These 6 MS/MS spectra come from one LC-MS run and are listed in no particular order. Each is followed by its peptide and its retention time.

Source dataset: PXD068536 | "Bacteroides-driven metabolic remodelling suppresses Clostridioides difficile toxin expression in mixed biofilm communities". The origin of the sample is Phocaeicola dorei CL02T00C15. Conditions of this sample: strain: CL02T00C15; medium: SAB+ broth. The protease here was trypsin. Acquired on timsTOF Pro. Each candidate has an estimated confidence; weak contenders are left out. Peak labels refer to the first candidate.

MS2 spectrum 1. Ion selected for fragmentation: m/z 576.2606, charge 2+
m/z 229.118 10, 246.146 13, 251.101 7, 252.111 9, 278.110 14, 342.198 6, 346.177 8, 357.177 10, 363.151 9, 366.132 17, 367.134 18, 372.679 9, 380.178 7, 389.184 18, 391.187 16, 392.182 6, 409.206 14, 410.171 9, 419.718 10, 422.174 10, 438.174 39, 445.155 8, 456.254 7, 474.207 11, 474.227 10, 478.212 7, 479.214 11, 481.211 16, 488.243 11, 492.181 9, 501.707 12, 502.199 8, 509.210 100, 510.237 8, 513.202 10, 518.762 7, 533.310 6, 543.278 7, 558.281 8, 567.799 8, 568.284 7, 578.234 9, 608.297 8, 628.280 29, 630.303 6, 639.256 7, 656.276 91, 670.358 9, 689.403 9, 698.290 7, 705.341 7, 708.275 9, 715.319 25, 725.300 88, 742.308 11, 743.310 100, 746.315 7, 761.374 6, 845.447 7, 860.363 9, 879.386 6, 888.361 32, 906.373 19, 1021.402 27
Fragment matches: y2 +NL 246.146, y3 +Y 409.206, b2 +NH 252.111, b3 +D 367.134, b4 +A 438.174, b5 +A 509.210, b6 +F 656.276, b7 +S 743.310, b8 +Y 906.373, y2-NH3 229.118, y3-NH3 392.182, y4-NH3 479.214, y9-H2O^2+ 510.237, b5-NH3 492.181, b6-NH3 639.256, b7-H2O 725.300, b7-H2O^2+ 363.151, b8-H2O 888.361, b9-H2O^2+ 501.707, b9-NH3^2+ 502.199, a5 481.211, a6 628.280, a7 715.319, int(SY) 251.101
Match: NHDAAFSYNL
Match confidence: almost certain
Elution time: 39.7 minutes

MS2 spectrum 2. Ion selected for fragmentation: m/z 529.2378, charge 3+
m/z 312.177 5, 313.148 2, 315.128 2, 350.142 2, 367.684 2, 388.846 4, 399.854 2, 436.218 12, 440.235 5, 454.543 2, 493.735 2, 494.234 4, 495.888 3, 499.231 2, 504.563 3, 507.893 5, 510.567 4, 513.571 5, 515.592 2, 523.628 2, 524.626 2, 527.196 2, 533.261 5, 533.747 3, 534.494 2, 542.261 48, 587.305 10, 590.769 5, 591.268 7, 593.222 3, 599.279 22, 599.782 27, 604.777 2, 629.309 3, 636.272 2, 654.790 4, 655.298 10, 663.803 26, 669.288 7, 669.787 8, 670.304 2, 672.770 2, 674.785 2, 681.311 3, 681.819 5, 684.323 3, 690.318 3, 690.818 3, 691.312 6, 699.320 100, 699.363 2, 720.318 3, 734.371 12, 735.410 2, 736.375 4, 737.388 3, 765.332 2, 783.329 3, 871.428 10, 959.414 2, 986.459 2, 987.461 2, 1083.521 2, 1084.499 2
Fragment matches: y2 +HR 312.177, y3 +Q 440.235, y4 +F 587.305, y5 +F 734.371, y5^2+ 367.684, y6 +H 871.428, y6^2+ 436.218, y7 +D 986.459, y7^2+ 493.735, y8 +P 1083.521, y8^2+ 542.261, y9^2+ +N 599.279, y10^2+ +E 663.803, y11^2+ +A 699.320, y8-H2O^2+ 533.261, y8-NH3^2+ 533.747, y9-NH3^2+ 590.769, y10-H2O^2+ 654.790, y10-NH3^2+ 655.298, y11-H2O^2+ 690.318, int(AEN) 315.128, y9^2+ M+1 599.782, y11-H2O^2+ M+1 690.818
Match: GMAENPDHFFQHR
Match confidence: almost certain
Elution time: 32.6 minutes

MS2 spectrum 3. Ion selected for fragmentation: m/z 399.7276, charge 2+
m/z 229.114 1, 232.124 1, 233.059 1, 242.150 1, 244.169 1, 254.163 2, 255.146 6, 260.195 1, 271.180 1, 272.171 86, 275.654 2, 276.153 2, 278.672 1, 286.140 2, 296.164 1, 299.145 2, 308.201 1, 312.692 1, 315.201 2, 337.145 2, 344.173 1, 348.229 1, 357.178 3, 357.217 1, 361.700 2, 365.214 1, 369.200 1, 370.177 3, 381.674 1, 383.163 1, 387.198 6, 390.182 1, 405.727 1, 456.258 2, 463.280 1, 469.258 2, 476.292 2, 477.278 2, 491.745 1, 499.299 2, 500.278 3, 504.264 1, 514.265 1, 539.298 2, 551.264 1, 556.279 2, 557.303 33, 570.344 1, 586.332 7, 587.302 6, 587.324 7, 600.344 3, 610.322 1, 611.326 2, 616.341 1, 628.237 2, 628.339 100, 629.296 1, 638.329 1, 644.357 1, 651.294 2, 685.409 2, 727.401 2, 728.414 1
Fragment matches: y2 +PR 272.171, y3 +D 387.198, y4 +I 500.278, y5 +G 557.303, y6 +A 628.339, y7 +V 727.401, b3 +AVA 242.150, y2-H2O 254.163, y2-NH3 255.146, int(GID) 286.140, int(AGID) 357.178
Match: AVAGIDPR
Match confidence: almost certain
Elution time: 25.2 minutes

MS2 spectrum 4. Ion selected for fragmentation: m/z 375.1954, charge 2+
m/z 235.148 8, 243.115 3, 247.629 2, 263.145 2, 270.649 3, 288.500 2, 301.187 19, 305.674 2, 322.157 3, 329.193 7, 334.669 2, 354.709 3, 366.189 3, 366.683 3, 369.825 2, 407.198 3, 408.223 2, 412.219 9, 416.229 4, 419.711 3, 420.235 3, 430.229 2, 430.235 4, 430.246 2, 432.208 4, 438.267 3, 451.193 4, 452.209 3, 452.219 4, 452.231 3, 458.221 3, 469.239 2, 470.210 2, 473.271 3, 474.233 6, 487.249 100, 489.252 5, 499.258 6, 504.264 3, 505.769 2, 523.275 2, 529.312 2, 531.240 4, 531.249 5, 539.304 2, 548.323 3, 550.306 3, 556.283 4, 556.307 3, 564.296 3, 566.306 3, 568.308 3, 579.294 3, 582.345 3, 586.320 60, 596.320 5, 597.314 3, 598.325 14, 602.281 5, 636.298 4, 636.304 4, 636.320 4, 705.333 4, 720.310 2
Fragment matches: y3 +GPK 301.187, y4 +E 430.229, y5 +G 487.249, y6 +V 586.320, y4-H2O 412.219, y5-H2O 469.239, y6-H2O 568.308, a2 235.148, precursor-H2O^2+ 366.189, precursor-NH3^2+ 366.683
Match: YVGEGPK
Match confidence: almost certain
Elution time: 17.7 minutes

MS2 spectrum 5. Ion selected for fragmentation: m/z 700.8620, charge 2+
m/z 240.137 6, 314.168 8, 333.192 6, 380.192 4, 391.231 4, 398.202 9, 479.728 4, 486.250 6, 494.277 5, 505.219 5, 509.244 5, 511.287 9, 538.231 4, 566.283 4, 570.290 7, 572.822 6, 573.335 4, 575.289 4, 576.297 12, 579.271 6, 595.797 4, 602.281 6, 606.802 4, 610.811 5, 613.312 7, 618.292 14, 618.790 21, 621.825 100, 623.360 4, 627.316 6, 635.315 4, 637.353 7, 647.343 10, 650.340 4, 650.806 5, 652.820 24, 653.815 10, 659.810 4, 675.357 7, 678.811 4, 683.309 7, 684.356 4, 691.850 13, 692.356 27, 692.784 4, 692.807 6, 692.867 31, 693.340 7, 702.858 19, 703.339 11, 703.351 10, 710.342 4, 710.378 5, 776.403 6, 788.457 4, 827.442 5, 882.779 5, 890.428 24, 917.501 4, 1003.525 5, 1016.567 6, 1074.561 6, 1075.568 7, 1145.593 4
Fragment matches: y3 +TGR 333.192, y6 +NSI 647.343, y7 +E 776.403, y8 +N 890.428, y9 +L 1003.525, y10 +A 1074.561, y11 +A 1145.593, y12^2+ +P 621.825, b5 398.202, b6 +L 511.287, y12-NH3^2+ 613.312, b5-H2O 380.192, precursor-H2O^2+ 691.850, precursor-NH3^2+ 692.356, int(PAA) 240.137, y10 M+1 1075.568
Match: GTPAALNENSITGR
Match confidence: almost certain
Elution time: 32.1 minutes

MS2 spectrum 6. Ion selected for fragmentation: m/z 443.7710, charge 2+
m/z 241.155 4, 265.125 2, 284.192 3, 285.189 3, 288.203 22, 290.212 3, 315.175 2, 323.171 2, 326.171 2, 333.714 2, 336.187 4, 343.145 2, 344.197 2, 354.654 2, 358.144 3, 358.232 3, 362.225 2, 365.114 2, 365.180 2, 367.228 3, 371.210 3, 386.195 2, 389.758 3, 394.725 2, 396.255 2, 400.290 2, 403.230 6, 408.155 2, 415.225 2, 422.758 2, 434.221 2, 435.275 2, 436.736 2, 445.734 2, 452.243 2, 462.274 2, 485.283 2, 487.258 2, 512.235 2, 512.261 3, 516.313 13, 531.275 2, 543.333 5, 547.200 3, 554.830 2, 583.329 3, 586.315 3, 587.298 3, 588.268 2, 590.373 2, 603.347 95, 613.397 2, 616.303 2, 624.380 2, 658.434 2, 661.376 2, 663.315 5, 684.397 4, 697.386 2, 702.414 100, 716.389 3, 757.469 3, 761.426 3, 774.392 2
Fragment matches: y2 +IR 288.203, y3 +D 403.230, y4 +I 516.313, y5 +S 603.347, y6 +V 702.414, y5-NH3 586.315, y6-H2O 684.397
Match: AIVSIDIR
Match confidence: almost certain
Elution time: 40.4 minutes